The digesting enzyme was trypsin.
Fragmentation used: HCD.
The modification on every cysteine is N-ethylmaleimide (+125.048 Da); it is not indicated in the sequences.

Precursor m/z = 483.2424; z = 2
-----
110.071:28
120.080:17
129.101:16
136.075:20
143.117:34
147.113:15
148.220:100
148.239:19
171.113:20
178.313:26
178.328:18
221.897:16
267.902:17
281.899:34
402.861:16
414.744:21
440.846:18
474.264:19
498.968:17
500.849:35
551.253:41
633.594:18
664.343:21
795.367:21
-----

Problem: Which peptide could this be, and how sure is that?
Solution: AVMIGAM(+15.99)EK (0.99)

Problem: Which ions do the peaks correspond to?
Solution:
129.101: y1-H2O
143.117: a2
147.113: y1
171.113: b2
551.253: y5
664.343: y6
795.367: y7

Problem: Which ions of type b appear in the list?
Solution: b2.

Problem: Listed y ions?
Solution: y1, y5, y6 and y7.

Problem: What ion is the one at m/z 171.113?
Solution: m/z 171.113 represents b2, namely the first 2 residues (AV), charge 1+.